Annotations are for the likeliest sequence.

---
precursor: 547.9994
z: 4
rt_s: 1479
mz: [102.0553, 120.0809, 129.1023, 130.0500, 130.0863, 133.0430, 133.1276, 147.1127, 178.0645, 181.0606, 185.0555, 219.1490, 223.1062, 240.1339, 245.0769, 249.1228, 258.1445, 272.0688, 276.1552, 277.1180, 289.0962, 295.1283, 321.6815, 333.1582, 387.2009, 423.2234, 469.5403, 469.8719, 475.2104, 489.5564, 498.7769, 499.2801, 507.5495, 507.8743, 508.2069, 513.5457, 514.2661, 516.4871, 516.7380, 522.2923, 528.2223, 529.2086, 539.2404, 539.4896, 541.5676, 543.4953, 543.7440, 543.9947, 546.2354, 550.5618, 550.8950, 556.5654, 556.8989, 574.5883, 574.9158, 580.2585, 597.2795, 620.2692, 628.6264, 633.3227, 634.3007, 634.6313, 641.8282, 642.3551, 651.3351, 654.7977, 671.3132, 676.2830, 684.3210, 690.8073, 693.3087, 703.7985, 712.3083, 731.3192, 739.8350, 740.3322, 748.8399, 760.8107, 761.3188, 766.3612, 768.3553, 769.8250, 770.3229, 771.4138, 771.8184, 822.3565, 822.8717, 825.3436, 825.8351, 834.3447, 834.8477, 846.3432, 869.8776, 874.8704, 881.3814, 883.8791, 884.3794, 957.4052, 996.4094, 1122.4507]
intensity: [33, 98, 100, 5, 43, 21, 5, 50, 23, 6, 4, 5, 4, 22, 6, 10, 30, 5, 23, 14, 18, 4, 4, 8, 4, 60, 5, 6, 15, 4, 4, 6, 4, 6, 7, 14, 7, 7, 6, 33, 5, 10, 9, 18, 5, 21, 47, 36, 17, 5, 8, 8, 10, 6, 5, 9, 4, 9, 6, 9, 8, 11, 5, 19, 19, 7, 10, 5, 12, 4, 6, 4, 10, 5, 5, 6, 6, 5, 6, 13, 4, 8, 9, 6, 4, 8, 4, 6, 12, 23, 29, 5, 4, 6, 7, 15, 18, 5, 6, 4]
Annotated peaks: 147.1127 -> y(1) +K, 276.1552 -> y(2) +E, 423.2234 -> y(3) +F, 522.2923 -> y(4) +V, 651.3351 -> y(5) +E, 766.3612 -> y(6) +D, 881.3814 -> y(7) +D, 996.4094 -> y(8) +D, 620.2692 -> y(10)++ +DK, 684.3210 -> y(11)++ +K, 748.8399 -> y(12)++ +E, 634.3007 -> y(15)+++ +KEF, 289.0962 -> b(2) +C[+57.0215]Q, 546.2354 -> b(4) +KE, 693.3087 -> b(5) +F, 597.2795 -> b(9)++, 654.7977 -> b(10)++ +D, 712.3083 -> b(11)++ +D, 475.2104 -> b(11)+++, 769.8250 -> b(12)++ +D, 834.3447 -> b(13)++ +E, 556.5654 -> b(13)+++, 883.8791 -> b(14)++ +V, 957.4052 -> b(15)++ +F, 129.1023 -> y(1)-H2O, 130.0863 -> y(1)-NH3, 258.1445 -> y(2)-H2O, 633.3227 -> y(5)-H2O, 739.8350 -> y(12)-H2O++, 740.3322 -> y(12)-NH3++, 272.0688 -> b(2)-NH3, 528.2223 -> b(4)-H2O, 529.2086 -> b(4)-NH3, 703.7985 -> b(11)-NH3++, 761.3188 -> b(12)-NH3++, 825.3436 -> b(13)-H2O++, 825.8351 -> b(13)-NH3++, 874.8704 -> b(14)-H2O++, 133.0430 -> a(1), 543.4953 -> prec-H2O++++, 543.7440 -> prec-NH3++++, 245.0769 -> int(DE), 249.1228 -> int(EF-CO), 277.1180 -> int(EF), 102.0553 -> imm. E, 120.0809 -> imm. F, 543.9947 -> prec-NH3++++ M+1, 556.8989 -> b(13)+++ M+1, 634.6313 -> y(15)+++ M+1, 770.3229 -> b(12)++ M+1, 834.8477 -> b(13)++ M+1, 884.3794 -> b(14)++ M+1
Best candidate: C[+57.0215]QKEFEKDKDDDEVFEK [99%]
Intensity explained: 75%
Taxon: Homo sapiens
Residues whose order the peaks leave open: C1-Q2, K3-E4, D8-K9

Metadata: organism=Homo sapiens. Sample conditions: extract: whole proteome; method: triplex SILAC (light/medium/heavy), basic reversed-phase fractionation, Q Exactive; silac mix: light lenalidomide 1 uM, medium lenalidomide 10 uM, heavy DMSO; fraction: 04. Peptides were generated by digestion with trypsin. Fragmentation method: HCD.